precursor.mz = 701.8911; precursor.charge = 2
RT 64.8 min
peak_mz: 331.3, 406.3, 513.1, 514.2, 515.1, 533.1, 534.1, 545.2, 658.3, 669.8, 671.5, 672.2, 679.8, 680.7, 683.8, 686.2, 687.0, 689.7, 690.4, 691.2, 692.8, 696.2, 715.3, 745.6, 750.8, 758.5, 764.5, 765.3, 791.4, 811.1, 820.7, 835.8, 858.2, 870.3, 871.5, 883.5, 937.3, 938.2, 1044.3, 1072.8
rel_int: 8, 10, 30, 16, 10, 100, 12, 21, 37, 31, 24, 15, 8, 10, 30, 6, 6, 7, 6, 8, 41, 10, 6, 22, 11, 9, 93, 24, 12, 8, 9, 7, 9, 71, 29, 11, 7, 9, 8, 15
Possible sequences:
1) [+229.1629]-TTLLPDSSPSR (confident)
Modifications: a TMT 6/10/11-plex tag on the N-terminus; Elemental formula: C57[13C]4H104N15[15N]O21; Share of listed intensity explained: 42%; Source protein: NHS-like protein 1 (Nhsl1, Q8CAF4); Residues: 1169-1179; Stretches of unproven order: T2-L3, P5-D6, P9-R11
Annotation:
533.1  y5
870.3  b6
692.8  precursor-H2O++
658.3  b4
871.5  b6 isotope
545.2  b3
534.1  y5 isotope
858.2  y8
1044.3  b8
331.3  b1

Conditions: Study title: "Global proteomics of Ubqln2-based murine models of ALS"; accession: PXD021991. Species listed for the study: Homo sapiens and Mus musculus. Conditions of this sample: material: hippocampus; tmt channels: Ubqln2 knockout and wild type littermates mixed; method: TMT10-plex SPS-MS3, Orbitrap Fusion; fraction: 6. The peptides come from proteins digested with trypsin. Ion dissociation was performed by CID. Fragment masses are of low resolution, good to about 0.5 m/z.